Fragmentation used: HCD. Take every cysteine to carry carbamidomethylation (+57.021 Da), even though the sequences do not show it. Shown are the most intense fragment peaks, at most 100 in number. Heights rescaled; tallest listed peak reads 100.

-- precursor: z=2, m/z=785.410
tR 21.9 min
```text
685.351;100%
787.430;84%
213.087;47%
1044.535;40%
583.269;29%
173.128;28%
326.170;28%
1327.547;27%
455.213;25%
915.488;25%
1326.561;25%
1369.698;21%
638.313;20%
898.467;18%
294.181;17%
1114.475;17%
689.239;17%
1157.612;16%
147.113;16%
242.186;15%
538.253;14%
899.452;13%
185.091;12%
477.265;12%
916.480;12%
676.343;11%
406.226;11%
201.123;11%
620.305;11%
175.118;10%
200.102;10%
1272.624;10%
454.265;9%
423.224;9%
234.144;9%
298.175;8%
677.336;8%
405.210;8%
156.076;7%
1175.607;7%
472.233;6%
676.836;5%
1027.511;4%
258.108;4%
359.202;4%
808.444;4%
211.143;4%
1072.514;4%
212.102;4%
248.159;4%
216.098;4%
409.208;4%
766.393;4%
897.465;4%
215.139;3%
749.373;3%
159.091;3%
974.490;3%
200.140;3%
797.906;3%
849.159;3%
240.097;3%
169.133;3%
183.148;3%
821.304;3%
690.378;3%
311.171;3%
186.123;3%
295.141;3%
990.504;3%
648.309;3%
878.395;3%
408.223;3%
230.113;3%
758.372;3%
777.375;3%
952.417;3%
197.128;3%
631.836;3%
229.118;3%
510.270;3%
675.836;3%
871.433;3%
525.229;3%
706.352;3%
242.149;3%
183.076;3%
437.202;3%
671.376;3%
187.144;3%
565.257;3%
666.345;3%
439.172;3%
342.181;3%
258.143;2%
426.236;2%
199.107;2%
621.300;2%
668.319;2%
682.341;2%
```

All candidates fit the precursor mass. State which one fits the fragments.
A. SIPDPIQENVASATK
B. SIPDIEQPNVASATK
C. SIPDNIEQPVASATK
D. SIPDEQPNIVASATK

Result: B, SIPDIEQPNVASATK. Matched ions (b and y): 11 for A, 13 for B, 10 for C and 10 for D.

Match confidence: near certain
Ions assigned:
m/z 685.35: y13++
m/z 787.43: y8+
m/z 213.09: PD internal
m/z 1044.54: y10+
m/z 583.27: PDIEQ internal
m/z 173.13: a2+
m/z 326.17: IPD internal
m/z 455.21: PDIE internal
m/z 915.49: y9+
m/z 1369.70: y13+
m/z 898.47: y9-NH3+
m/z 1157.61: y11+
m/z 147.11: y1+
m/z 185.09: PD-CO internal
m/z 477.27: y5+
m/z 676.34: y13-H2O++
m/z 406.23: y4+
m/z 201.12: b2+
m/z 298.18: b3+
m/z 676.84: y13-NH3++
m/z 1027.51: y10-NH3+
m/z 258.11: EQ internal
m/z 211.14: IP internal
m/z 212.10: PN internal
m/z 248.16: y2+
m/z 240.10: EQ-H2O internal
m/z 183.15: IP-CO internal
m/z 690.38: y7+
m/z 311.17: PNV internal
m/z 230.11: ASA internal
m/z 229.12: DI internal
m/z 258.14: VAS internal